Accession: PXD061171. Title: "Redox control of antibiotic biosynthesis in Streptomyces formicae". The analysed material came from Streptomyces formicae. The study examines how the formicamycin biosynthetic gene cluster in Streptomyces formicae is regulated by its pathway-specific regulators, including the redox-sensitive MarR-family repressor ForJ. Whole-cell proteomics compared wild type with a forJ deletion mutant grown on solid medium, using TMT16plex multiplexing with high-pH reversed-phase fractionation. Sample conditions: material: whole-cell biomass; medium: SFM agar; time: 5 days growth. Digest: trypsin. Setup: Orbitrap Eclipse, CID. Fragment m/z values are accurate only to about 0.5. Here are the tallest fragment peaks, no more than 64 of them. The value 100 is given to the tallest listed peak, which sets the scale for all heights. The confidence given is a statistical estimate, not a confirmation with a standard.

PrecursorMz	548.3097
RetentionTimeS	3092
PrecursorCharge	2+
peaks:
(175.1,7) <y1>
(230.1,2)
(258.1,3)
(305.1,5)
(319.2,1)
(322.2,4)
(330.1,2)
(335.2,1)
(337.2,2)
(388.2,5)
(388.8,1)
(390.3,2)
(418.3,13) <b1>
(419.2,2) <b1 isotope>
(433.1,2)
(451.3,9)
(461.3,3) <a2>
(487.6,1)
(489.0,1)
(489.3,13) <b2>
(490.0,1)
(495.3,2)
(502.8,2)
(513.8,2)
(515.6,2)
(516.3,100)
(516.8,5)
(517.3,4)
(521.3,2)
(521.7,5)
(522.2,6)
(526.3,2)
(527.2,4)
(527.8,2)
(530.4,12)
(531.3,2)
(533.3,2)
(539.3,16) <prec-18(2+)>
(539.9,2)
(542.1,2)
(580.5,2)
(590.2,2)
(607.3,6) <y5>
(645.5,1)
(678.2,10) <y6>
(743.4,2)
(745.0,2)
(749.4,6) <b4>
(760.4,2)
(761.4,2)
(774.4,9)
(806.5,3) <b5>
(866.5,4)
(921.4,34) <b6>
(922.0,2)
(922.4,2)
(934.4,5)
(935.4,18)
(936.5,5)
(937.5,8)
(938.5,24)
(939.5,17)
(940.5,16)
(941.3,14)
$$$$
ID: [+304.2071]-LAPYGDR
Probability: 0.98
Molecular formula: C43[13C]7H79N11[15N]2O14 | Theoretical neutral mass: 1094.6045 Da | Precursor mass error: +0.3 ppm | Protein match: Ribosomal RNA small subunit methyltransferase H (rsmH, A0A291Q5L5) | Position in protein: 70-76 | Taxon: Streptomyces formicae | Neutral mass: 1094.605 Da | Order not fixed by the main ion series: P3-Y4